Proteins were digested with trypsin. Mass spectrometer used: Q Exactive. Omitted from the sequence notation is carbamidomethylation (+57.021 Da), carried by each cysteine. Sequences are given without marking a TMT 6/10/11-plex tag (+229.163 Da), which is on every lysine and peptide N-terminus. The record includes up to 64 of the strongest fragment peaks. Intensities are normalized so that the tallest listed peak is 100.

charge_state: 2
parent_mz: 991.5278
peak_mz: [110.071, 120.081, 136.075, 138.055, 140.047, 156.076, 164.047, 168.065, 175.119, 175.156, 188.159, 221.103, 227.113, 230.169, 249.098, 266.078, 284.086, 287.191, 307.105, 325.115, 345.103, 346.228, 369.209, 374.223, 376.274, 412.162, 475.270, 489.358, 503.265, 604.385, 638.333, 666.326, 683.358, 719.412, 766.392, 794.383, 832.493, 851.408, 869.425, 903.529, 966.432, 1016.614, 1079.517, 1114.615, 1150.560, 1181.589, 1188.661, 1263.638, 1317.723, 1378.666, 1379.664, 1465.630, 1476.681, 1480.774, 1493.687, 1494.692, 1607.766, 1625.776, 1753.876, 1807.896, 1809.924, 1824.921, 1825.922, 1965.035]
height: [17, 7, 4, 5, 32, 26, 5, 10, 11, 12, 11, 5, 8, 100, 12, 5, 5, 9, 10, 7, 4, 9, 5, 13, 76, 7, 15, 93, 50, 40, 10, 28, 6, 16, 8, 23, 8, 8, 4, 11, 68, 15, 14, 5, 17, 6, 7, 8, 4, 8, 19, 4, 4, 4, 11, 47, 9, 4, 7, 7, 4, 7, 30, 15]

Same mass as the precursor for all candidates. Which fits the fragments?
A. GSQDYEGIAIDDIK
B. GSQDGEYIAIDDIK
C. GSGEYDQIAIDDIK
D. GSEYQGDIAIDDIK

(D)
The matched b and y ions number 16 for A, 16 for B, 15 for C and 20 for D.

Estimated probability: 99%
Identified fragments:
- imm. Y, 136.075
- tag ion, 230.169
- b1, 287.191
- a2, 346.228
- b2, 374.223
- y1, 376.274
- a3, 475.270
- y2, 489.358
- b3, 503.265
- y3, 604.385
- a4, 638.333
- b4, 666.326
- y4, 719.412
- a5, 766.392
- b5, 794.383
- y5, 832.493
- b6, 851.408
- y6, 903.529
- b7, 966.432
- y7, 1016.614
- b8, 1079.517
- y8-NH3, 1114.615
- b9, 1150.560
- y9, 1188.661
- b10, 1263.638
- b11, 1378.666
- b12, 1493.687